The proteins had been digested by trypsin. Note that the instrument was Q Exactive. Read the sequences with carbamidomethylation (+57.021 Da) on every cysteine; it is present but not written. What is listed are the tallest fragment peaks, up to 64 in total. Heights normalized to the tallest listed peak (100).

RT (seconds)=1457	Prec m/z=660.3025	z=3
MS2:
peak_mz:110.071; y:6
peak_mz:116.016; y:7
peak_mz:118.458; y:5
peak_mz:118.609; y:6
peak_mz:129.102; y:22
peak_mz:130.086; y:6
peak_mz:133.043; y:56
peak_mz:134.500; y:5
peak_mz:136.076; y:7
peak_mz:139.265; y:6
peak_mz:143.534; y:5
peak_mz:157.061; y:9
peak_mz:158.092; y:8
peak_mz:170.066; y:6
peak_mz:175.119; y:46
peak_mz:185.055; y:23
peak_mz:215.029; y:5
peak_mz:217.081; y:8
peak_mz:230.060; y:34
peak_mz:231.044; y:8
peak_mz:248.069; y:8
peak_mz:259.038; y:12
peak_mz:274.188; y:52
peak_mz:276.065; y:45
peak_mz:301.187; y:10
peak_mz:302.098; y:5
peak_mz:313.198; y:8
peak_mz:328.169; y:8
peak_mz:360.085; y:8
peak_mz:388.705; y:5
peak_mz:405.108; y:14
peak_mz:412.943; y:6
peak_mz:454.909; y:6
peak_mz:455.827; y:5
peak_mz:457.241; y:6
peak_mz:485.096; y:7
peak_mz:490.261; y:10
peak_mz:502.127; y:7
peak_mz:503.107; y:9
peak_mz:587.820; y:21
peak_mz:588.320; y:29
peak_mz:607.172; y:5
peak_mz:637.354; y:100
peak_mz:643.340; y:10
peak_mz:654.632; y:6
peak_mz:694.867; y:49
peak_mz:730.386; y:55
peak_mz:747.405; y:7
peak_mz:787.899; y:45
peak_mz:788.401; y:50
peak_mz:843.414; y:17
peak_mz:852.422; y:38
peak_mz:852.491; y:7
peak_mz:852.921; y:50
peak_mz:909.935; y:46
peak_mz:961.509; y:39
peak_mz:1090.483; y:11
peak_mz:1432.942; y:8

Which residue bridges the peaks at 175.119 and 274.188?
It works out to 99.069, which fits valine (V) (residue mass 99.068).

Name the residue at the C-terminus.
Arginine (R).

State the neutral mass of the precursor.
The expression (m/z − 1.00728) × 3 evaluates to 1977.886 Da.

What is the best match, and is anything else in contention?
CDEDADVGRPQVFSEVR (secure)

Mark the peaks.
637.354 is y11++, 133.043 is a1, 730.386 is y13++, 274.188 is y2, 852.921 is y15++ M+1, 788.401 is y14++ M+1, 694.867 is y12++, 175.119 is y1, 909.935 is y16++, 276.065 is b2, 787.899 is y14++, 961.509 is y8, 852.422 is y15++, 588.320 is y10++ M+1, 587.820 is y10++, 843.414 is y15-H2O++, 405.108 is b3, 490.261 is y4, 158.092 is y1-NH3, 248.069 is a2, 313.198 is internal VGR, 217.081 is internal SE, 502.127 is b4-H2O, 654.632 is precursor-NH3+++, 302.098 is internal DAD

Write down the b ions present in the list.
b2 and b3.

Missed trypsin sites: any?
Missed sites: 0.

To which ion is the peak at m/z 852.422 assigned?
m/z 852.422 is assigned as y15++, that is, the last 15 residues (EDADVGRPQVFSEVR), charge 2+.

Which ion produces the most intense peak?
The identity of the m/z 637.354 peak is y11++: the last 11 residues (VGRPQVFSEVR), charge 2+.